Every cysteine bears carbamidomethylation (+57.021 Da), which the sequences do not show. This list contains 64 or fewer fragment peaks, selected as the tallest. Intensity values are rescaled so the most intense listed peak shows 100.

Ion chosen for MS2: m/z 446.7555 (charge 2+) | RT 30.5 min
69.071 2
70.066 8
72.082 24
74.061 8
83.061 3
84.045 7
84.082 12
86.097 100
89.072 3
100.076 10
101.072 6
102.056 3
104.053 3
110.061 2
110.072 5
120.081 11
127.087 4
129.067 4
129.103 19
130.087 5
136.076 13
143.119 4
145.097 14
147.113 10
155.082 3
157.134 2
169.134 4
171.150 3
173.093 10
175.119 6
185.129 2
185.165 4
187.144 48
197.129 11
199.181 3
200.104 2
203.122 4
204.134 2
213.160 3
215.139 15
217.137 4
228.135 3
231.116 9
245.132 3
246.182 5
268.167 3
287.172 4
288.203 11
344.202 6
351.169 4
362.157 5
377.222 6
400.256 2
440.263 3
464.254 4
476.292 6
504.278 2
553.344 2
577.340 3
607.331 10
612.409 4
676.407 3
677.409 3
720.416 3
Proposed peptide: ATIMVMVK
Posterior probability: 0.99
Calculated monoisotopic mass: 891.4922 Da
Error: +4.8 ppm
Intensity explained: 49%
Bond coverage: 6 of 7
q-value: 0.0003
Organism: Mus musculus
Precursor neutral mass: 891.496 Da
Residues the ladder does not order: A1-T2
Interpreted peaks:
72.082,V immonium
74.061,T immonium
84.082,K-NH3 immonium
86.097,L/I immonium
104.053,M immonium
129.103,y1-H2O+
130.087,y1-NH3+
145.097,a2+
147.113,y1+
155.082,b2-H2O+
173.093,b2+
246.182,y2+
268.167,b3-H2O+
344.202,internal-IMV
362.157,internal-MVM
377.222,y3+
476.292,y4+
607.331,y5+
720.416,y6+

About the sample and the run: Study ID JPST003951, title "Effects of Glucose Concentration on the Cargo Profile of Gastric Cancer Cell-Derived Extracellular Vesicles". The sample was prepared from Mus musculus. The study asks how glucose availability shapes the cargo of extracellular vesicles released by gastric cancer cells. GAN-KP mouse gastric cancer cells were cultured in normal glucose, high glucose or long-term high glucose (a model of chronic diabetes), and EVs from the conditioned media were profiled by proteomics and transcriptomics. Sample conditions: strain: GAN-KP gastric cancer cells; material: extracellular vesicles from conditioned medium. enzyme=trypsin. The instrument used was Q Exactive.